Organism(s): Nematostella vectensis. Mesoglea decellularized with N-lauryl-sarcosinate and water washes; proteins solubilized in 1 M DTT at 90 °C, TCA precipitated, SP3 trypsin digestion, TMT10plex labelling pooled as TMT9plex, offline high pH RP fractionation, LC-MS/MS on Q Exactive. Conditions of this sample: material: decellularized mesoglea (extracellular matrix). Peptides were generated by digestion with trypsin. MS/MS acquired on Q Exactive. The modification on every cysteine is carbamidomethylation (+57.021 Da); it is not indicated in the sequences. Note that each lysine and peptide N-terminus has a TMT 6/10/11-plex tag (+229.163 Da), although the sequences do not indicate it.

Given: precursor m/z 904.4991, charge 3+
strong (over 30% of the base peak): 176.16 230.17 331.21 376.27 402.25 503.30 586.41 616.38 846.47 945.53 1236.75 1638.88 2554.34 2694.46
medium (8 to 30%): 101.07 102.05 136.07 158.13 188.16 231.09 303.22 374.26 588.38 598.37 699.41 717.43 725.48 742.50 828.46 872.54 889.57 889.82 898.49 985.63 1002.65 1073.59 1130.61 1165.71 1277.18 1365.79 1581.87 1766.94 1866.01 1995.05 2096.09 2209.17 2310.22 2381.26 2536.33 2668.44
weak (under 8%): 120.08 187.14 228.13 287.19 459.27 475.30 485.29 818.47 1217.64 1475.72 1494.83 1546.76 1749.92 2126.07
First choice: TATITEVQGSEEAYIFRPLK
Certainty: confident
Other possibilities: none in contention
Formula: C117[13C]8H201N27[15N]2O37
Precursor mass error: -7.1 ppm
Protein match: 116 kDa U5 small nuclear ribonucleoprotein component (NEMVEDRAFT_v1g189775, A7SGZ8)
Protein positions: 565-584
Precursor neutral mass: 2710.475 Da
Order not fixed by the main ion series: P18-L19
Ion assignments: 101.07 = immonium Q | 102.05 = immonium E | 120.08 = immonium F | 136.07 = immonium Y | 228.13 = int VQ | 230.17 = cleaved tag | 231.09 = int TE | 303.22 = a1+ | 331.21 = b1+ | 374.26 = a2+ | 376.27 = y1+ | 402.25 = b2+ | 475.30 = a3+ | 485.29 = b3-H2O+ | 503.30 = b3+ | 586.41 = y3+ | 588.38 = a4+ | 598.37 = b4-H2O+ | 616.38 = b4+ | 699.41 = b5-H2O+ | 717.43 = b5+ | 725.48 = y4-NH3+ | 742.50 = y4+ | 818.47 = a6+ | 828.46 = b6-H2O+ | 846.47 = b6+ | 872.54 = y5-NH3+ | 889.57 = y5+ | 898.49 = precursor-H2O+++ | 945.53 = b7+ | 985.63 = y6-NH3+ | 1002.65 = y6+ | 1073.59 = b8+ | 1130.61 = b9+ | 1165.71 = y7+ | 1217.64 = b10+ | 1236.75 = y8+ | 1365.79 = y9+ | 1475.72 = b12+ | 1494.83 = y10+ | 1546.76 = b13+ | 1581.87 = y11+ | 1638.88 = y12+ | 1749.92 = y13-NH3+ | 1766.94 = y13+ | 1866.01 = y14+ | 1995.05 = y15+ | 2096.09 = y16+ | 2126.07 = b17+ | 2209.17 = y17+ | 2310.22 = y18+ | 2381.26 = y19+